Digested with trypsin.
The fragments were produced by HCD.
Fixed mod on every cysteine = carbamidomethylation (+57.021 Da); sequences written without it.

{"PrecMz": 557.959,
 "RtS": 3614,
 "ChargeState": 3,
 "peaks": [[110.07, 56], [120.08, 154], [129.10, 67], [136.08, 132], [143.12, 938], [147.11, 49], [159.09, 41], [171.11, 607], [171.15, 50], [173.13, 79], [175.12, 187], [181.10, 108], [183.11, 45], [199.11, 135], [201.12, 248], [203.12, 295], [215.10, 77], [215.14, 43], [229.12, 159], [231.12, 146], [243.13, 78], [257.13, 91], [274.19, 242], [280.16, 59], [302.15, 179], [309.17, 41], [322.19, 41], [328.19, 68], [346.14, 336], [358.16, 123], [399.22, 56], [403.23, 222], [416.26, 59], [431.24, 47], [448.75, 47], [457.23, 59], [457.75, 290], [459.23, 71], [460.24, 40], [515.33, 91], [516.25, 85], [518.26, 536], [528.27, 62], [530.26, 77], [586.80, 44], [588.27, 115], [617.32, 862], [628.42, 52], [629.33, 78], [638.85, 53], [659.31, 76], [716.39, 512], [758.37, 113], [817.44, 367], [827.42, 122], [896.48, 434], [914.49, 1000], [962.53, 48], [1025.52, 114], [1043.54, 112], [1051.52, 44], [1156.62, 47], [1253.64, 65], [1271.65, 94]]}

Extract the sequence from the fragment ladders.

Precursor: m/z 557.959; charge: 3+; neutral mass: 1670.855 Da.

In the y series, reading runs from the C-terminus and begins at water plus a proton (19.018):
y1 175.12: +156.10 = R
y2 274.19: +99.07 = V
y3 403.23: +129.04 = E
y4 518.26: +115.03 = D
y5 617.32: +99.06 = V
y6 716.39: +99.07 = V
y7 817.44: +101.05 = T
y8 914.49: +97.05 = P
y9 1043.54: +129.05 = E
y10 1156.62: +113.08 = L/I
y11 1271.65: +115.03 = D
Final y -> MH+: 400.21 = a gap that this step does not resolve

Take a proton (1.007) as the start and read the b series from the N-terminus:
b2 171.11: +170.10 = perhaps A + V, or G + L/I (order unknown)
b3 302.15: +131.04 = M
b5 516.25: +214.10 = perhaps D + V (order unknown)
b6 629.33: +113.08 = L/I
b7 758.37: +129.04 = E

From b 302.15, y 1271.65 and the neutral mass: 99.07 = V

Combined: [gap 170.10]MVDLEPTVVDEVR. These steps give only the mass of each gap. Read L as L or I.

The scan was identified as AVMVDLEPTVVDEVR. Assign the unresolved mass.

The gap of 170.10 is AV, calculated 170.106.
Total: 1670.855 Da calculated, 1670.855 Da from the precursor.

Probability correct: 0.99
Annotated peaks: 175.12 [y1]; 274.19 [y2]; 403.23 [y3]; 518.26 [y4]; 617.32 [y5]; 309.17 [y5++]; 716.39 [y6]; 817.44 [y7]; 914.49 [y8]; 457.75 [y8++]; 1043.54 [y9]; 1156.62 [y10]; 1271.65 [y11]; 171.11 [b2]; 302.15 [b3]; 516.25 [b5]; 629.33 [b6]; 758.37 [b7]; 896.48 [y8-H2O]; 448.75 [y8-H2O++]; 1025.52 [y9-H2O]; 1253.64 [y11-H2O]; 143.12 [a2]; 173.13 [internal-TV-CO]; 181.10 [internal-PT-H2O]; 183.11 [internal-TV-H2O]; 199.11 [internal-PT]; 201.12 [internal-TV]; 203.12 [internal-VM-CO]; 215.10 [internal-VD]; 215.14 [internal-LE-CO]; 229.12 [internal-DL]; 231.12 [internal-VM]; 243.13 [internal-LE]; 328.19 [internal-VDL]; 346.14 [internal-MVD]; 358.16 [internal-DLE]; 457.23 [internal-VDLE]; 459.23 [internal-MVDL]